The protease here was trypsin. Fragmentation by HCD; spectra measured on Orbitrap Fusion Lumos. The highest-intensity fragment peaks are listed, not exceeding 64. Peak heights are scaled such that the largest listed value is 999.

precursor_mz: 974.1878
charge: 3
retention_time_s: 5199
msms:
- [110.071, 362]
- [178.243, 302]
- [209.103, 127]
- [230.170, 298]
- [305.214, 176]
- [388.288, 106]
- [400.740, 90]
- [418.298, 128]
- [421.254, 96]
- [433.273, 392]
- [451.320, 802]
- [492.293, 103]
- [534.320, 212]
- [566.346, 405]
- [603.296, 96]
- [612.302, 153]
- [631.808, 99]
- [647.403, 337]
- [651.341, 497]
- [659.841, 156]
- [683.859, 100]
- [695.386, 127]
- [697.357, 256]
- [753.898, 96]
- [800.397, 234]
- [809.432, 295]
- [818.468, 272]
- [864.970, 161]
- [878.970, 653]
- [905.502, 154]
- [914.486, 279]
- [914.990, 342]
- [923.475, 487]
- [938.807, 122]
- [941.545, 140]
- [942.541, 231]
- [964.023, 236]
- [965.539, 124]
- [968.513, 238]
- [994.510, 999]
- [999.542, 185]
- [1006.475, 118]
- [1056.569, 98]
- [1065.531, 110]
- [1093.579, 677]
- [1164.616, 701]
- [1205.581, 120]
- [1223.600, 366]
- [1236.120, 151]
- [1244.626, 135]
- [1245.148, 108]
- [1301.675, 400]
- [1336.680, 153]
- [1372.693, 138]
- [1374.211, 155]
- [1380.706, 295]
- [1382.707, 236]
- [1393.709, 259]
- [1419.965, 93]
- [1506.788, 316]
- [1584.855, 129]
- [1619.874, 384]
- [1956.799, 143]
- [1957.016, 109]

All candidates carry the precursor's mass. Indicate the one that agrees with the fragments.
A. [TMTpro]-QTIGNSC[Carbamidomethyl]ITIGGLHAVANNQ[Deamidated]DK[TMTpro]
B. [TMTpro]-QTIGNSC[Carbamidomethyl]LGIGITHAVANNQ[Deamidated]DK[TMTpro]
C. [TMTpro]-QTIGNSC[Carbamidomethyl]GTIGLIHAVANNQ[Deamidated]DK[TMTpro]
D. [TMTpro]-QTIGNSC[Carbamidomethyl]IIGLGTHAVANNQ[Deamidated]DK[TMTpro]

C, sequence [TMTpro]-QTIGNSC[Carbamidomethyl]GTIGLIHAVANNQ[Deamidated]DK[TMTpro].

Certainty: near certain, 98%
Ion assignments: {"imm H": 110.071, "internal HA": 209.103, "tag ion": 305.214, "internal GLIH": 421.254, "b1": 433.273, "y1": 451.320, "b2": 534.320, "y2": 566.346, "b3": 647.403, "y9 2+": 651.341, "y3": 695.386, "y4": 809.432, "b5": 818.468, "b14 2+": 878.970, "b6": 905.502, "b15 2+": 914.486, "b15 2+ iso1": 914.990, "y5": 923.475, "b16 2+": 964.023, "prec-NH3 3+": 968.513, "y6": 994.510, "b17 2+": 999.542, "b18 2+": 1056.569, "b7": 1065.531, "y7": 1093.579, "y8": 1164.616, "b9-H2O": 1205.581, "b9": 1223.600, "y21-NH3 2+": 1236.120, "y9": 1301.675, "b10": 1336.680, "b11": 1393.709, "b12": 1506.788, "y12": 1584.855, "b13": 1619.874}